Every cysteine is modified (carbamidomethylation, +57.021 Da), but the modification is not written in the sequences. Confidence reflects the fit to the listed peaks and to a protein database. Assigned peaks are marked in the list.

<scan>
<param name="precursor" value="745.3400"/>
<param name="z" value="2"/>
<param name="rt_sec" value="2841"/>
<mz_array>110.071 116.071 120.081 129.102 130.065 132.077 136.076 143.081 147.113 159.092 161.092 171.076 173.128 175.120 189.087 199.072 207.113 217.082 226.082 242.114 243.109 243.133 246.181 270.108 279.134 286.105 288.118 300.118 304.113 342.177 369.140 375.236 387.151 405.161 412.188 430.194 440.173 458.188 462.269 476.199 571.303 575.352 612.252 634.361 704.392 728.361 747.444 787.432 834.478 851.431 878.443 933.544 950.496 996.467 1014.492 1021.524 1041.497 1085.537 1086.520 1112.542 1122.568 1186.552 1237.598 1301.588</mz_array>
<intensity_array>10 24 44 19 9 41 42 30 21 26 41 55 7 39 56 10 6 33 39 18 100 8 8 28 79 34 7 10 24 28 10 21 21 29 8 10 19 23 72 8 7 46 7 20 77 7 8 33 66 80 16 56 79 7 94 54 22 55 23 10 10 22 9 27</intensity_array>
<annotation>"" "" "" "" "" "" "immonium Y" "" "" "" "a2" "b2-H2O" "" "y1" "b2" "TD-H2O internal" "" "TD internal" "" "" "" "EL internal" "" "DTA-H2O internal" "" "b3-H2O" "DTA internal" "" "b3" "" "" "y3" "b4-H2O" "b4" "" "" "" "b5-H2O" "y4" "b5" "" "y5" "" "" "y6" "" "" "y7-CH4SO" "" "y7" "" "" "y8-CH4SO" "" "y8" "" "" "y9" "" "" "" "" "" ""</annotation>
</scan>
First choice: STDTAYM(ox)ELSSLR (0.90)
Modified residues: oxidation on M7
Elemental formula: C61H100N16O25S
Explained intensity: 52%
Bonds covered: 10 of 12

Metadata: The material is from Homo sapiens. Recorded for this sample: material: serum antibodies; extract: desmoglein affinity column unbound fraction; method: LC-MS/MS, Q Exactive Plus. Fragmentation technique: HCD.